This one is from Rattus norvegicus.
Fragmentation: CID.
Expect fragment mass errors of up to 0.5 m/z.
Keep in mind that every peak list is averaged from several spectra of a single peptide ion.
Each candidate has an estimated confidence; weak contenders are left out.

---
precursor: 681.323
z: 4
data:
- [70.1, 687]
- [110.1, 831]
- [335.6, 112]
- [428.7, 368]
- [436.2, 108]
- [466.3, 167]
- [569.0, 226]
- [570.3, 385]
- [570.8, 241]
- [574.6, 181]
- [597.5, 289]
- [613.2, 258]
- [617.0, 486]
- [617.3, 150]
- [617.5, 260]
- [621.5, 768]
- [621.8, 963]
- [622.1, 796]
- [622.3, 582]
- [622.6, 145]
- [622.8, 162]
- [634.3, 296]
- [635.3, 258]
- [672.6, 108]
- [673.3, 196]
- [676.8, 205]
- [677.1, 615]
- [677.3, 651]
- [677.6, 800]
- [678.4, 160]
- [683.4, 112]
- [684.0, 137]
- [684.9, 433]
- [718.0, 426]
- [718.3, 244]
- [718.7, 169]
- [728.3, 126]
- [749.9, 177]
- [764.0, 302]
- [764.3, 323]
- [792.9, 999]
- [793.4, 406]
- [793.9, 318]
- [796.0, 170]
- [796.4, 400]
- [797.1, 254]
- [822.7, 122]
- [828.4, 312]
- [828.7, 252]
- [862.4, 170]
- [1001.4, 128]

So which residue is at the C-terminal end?
R, that is, arginine.

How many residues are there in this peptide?
A total of 24 residues.

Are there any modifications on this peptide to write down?
Yes. Present: cyclisation to pyroglutamate on Q1.

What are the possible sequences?
1) Q[-17.0265]QPPHSSQQHSETQGPEFSRPPPR: confident

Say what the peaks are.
{"y_4": 466.3, "y_7(2+) +FSR": 428.7, "y_11(2+)": 634.3, "y_12(2+) +T": 684.9, "y_13(2+) +E": 749.9, "y_19(3+)": 718.3, "y_20(3+) +H": 764.0, "y_21(3+) +P": 796.4, "y_22(3+) +P": 828.4, "b_9": 1001.4, "b_11(2+) +HS": 613.2, "b_13(2+) or b_7-NH3": 728.3, "precursor-H2O(4+)": 677.1, "imm(P)": 70.1, "imm(H)": 110.1}

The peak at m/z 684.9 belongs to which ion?
The peak at m/z 684.9 belongs to y_12(2+), i.e. the last 12 residues (TQGPEFSRPPPR), charge 2+.

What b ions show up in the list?
b9 and b11.